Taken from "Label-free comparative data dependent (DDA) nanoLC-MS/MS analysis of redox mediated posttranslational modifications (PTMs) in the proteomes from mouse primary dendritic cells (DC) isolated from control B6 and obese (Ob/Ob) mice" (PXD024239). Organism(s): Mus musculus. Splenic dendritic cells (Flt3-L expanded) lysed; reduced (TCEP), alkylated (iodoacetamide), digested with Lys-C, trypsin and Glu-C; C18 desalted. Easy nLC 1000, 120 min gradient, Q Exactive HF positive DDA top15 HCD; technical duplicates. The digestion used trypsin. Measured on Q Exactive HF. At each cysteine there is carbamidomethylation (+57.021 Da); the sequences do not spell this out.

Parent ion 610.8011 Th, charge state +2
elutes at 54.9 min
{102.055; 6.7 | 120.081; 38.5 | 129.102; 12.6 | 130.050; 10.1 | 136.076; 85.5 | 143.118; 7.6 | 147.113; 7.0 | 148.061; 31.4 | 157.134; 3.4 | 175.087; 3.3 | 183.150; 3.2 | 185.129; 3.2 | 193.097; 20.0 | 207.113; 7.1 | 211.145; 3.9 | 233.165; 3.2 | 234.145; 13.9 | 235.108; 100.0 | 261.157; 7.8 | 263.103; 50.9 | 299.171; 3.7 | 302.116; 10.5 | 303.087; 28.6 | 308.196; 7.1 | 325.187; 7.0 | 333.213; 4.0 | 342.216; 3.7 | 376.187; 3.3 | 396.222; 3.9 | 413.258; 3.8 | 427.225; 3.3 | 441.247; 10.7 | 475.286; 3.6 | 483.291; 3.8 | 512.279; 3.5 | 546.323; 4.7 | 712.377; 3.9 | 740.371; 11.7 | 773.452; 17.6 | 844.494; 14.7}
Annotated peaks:
148.06,y_1
512.28,b_5
740.37,b_9
130.05,y_1-H2O
712.38,a_9
308.20,int PPL
325.19,int PLGG
102.06,E immonium
120.08,F immonium
136.08,Y immonium
Ranked matches:
1) FPPLGGGGGIGYE [60%]
Neutral mass: 1219.588 Da